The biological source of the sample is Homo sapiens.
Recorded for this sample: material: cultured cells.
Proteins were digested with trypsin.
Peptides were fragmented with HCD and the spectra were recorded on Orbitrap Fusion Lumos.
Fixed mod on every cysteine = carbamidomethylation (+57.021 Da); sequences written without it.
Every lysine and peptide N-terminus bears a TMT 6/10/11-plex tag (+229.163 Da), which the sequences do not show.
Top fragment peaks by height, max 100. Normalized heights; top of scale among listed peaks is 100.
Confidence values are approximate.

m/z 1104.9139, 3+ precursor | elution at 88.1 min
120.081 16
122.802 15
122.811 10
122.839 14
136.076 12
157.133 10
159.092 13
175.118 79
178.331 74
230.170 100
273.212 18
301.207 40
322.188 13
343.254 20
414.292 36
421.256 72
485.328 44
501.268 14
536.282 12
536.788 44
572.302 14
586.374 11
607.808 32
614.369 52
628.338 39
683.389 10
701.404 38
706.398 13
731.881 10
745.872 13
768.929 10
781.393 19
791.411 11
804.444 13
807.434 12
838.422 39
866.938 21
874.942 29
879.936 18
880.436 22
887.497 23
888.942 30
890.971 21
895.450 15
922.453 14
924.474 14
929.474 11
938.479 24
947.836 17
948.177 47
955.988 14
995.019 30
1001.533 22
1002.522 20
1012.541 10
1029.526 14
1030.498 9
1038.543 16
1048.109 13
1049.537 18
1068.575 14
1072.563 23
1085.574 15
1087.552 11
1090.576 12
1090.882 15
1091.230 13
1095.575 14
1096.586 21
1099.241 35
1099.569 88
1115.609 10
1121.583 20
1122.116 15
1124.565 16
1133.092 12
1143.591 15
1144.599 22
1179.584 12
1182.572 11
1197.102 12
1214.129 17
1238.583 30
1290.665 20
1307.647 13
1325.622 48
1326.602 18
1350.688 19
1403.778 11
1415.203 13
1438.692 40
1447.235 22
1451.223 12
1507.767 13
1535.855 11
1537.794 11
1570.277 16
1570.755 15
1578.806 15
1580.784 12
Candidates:
#1 ALAESWNAAFLESSAKENQTAVDVFR, near certain
Chemical formula: C142[13C]8H232N36[15N]2O46; Calculated mass: 3311.7192 Da; Error: +0.2 ppm; Protein: GTP-binding protein Rheb (RHEB, Q15382); Residues: 136-161; Taxon: Homo sapiens; Order not fixed by the main ion series: L11-E12, S13-A15, K16-E17, N18-Q19, A21-V22
Interpreted peaks:
120.081,immonium F
159.092,immonium W
175.118,y1
230.170,tag ion
273.212,a1
301.207,b1
322.188,y2
414.292,b2
421.256,y3
485.328,b3
536.282,y4
586.374,a4
614.369,b4
683.389,b5-H2O
701.404,b5
706.398,y6
807.434,y7
887.497,b6
890.971,y14 2+
1001.533,b7
1049.537,y9
1072.563,b8
1085.574,y17 2+
1099.241,precursor-NH3 3+
1099.569,precursor-NH3 3+ isotope
1115.609,a9
1143.591,b9
1290.665,b10
1535.855,y11